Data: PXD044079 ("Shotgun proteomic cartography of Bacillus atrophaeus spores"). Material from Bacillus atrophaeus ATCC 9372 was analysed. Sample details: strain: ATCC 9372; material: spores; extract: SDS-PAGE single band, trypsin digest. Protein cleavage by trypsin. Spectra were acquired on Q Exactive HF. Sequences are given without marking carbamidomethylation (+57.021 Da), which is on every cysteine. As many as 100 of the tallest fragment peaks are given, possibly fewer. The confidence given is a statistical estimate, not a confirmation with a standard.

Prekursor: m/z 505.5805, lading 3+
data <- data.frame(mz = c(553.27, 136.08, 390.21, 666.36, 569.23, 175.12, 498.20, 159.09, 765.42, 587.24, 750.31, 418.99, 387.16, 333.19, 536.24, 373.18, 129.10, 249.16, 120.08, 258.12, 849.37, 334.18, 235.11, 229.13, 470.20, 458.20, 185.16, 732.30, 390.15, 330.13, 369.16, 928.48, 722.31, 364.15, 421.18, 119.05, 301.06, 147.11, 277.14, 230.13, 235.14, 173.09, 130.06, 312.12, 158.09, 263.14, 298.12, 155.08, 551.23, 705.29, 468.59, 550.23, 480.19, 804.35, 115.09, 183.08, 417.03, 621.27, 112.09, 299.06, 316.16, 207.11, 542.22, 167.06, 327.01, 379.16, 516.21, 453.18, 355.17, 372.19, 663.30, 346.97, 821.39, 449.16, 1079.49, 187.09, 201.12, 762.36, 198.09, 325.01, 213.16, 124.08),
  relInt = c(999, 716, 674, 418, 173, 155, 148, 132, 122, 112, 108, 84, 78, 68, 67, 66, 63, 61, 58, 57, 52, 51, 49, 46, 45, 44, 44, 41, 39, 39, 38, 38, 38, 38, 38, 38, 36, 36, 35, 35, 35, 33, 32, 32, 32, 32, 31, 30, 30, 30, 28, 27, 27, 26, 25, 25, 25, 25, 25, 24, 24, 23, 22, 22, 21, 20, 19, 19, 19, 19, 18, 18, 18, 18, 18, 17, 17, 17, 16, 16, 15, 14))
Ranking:
  EAEWAYVIYGSAR (99%)
Mods: none
Calculated mass: 1513.7201 Da
Mass error: -0.3 ppm
Share of listed intensity explained: 81%
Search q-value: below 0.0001
Source protein: Oxalate decarboxylase (BATR1942_14555, A0ABN3ZFJ5)
Protein positions: 99-111
Organism: Bacillus atrophaeus
Observed mass: 1513.720 Da
Order not fixed by the main ion series: E1-E3, S11-A12
What each peak is: imm. R-NH3 112.09; imm. Y 136.08; y_1-NH3 158.09; imm. W 159.09; a_2 173.09; y_1 175.12; b_2-H2O 183.08; internal VI-CO 185.16; internal AY-CO 207.11; internal VI 213.16; y_2-NH3 229.13; internal WA-CO 230.13; internal AY 235.11; internal YV-CO 235.14; internal WA 258.12; internal YV 263.14; y_5++ 277.14; b_3-H2O 312.12; y_3-NH3 316.16; b_3 330.13; y_3 333.19; internal AYV 334.18; internal AEW-H2O 369.16; y_4-H2O 372.19; y_4-NH3 373.18; internal AEW 387.16; y_4 390.21; internal AEWA 458.20; b_4-H2O 498.20; b_4 516.21; y_5-NH3 536.24; internal EWAY 550.23; y_5 553.27; b_5-H2O 569.23; b_5 587.24; y_6 666.36; a_6 722.31; b_6-H2O 732.30; b_6 750.31; y_7 765.42; b_7 849.37; y_8 928.48